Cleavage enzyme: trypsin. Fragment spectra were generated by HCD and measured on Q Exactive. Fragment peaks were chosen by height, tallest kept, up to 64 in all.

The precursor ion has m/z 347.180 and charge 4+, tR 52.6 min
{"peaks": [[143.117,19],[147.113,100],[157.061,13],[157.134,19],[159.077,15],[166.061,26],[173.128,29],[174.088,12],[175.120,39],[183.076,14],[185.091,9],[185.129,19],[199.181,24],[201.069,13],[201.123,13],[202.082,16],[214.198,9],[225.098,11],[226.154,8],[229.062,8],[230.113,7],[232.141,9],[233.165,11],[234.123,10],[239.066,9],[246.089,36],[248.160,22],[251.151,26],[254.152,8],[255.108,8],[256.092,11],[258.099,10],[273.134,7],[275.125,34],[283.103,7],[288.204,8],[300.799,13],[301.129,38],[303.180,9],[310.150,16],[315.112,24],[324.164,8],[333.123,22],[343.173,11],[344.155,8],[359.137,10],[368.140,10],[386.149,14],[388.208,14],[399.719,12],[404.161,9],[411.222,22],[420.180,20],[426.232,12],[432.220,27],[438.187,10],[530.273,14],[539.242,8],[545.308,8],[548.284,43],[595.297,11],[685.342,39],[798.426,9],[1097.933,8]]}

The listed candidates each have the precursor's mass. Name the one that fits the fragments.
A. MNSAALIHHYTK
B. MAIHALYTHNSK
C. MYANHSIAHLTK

Option A: MNSAALIHHYTK.

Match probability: 99%
Fragment ions: 147.113 is y1, 229.062 is b2-NH3, 230.113 is internal-SAA, 246.089 is b2, 248.160 is y2, 315.112 is b3-H2O, 333.123 is b3, 343.173 is y5++, 344.155 is internal-NSAA, 386.149 is b4-H2O, 388.208 is internal-IHH, 399.719 is y6++, 404.161 is b4, 411.222 is y3, 438.187 is internal-HHY, 530.273 is y4-H2O, 548.284 is y4, 685.342 is y5, 798.426 is y6